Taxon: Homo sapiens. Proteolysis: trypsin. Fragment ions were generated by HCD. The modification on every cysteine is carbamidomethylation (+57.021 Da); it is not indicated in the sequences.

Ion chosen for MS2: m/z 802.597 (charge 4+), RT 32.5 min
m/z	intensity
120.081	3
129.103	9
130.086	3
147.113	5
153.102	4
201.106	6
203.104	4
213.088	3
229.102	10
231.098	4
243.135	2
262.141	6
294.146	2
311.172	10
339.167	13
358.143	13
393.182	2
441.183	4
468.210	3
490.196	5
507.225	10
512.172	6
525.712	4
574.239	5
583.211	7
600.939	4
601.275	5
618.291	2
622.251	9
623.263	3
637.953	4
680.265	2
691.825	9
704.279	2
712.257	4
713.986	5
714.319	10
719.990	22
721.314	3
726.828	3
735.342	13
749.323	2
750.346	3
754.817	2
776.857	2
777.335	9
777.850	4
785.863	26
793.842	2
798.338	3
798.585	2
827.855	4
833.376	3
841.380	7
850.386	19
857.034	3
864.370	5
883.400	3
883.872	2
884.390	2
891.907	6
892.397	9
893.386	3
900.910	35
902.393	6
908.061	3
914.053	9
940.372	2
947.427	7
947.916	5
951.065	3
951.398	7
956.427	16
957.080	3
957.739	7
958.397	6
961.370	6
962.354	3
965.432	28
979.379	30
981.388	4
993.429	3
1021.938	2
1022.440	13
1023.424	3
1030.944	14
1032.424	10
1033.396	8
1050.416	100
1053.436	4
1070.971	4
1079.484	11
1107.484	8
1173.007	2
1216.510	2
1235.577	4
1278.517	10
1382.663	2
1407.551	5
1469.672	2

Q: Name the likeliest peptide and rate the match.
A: (-17.03)-QNLEGDHSDAPMETETSFKNENKDNMDK - 0.99

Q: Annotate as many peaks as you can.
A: imm F 120.081, y(1)-H2O+ 129.103, y(1)-NH3+ 130.086, y(1)+ 147.113, int PM-CO 201.106, int ET-CO 203.104, int ET-H2O 213.088, int PM 229.102, int ET 231.098, int LE 243.135, y(2)+ 262.141, a(3)+ 311.172, b(3)+ 339.167, int PME 358.143, y(3)+ 393.182, b(4)+ 468.210, b(9)++ 490.196, y(4)+ 507.225, b(10)++ 525.712, b(11)++ 574.239, y(15)+++ 600.939, y(15)+++ M+1 601.275, y(10)++ 618.291, y(5)+ 622.251, y(11)++ 691.825, b(13)++ 704.279, y(18)+++ 719.990, y(12)-NH3++ 726.828, y(12)++ 735.342, y(6)+ 750.346, y(13)-H2O++ 776.857, y(13)++ 785.863, p-NH3++++ 798.338, p-NH3++++ M+1 798.585, y(14)-H2O++ 841.380, y(14)++ 850.386, y(15)-H2O++ 891.907, y(15)-NH3++ 892.397, y(15)++ 900.910, y(24)+++ 914.053, y(16)-H2O++ 956.427, y(25)+++ 957.080, b(9)-H2O+ 961.370, b(9)-NH3+ 962.354, y(16)++ 965.432, b(9)+ 979.379, y(8)+ 993.429, y(17)-H2O++ 1021.938, y(17)-NH3++ 1022.440, y(17)++ 1030.944, b(10)-NH3+ 1033.396, b(10)+ 1050.416, y(18)-NH3++ 1070.971, y(18)++ 1079.484, y(9)+ 1107.484, y(10)+ 1235.577, b(12)+ 1278.517, b(13)+ 1407.551, y(12)+ 1469.672

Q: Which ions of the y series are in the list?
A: y1, y2, y3, y4, y5, y6, y8, y9, y10, y11, y12, y13, y14, y15, y16, y17, y18, y24 and y25.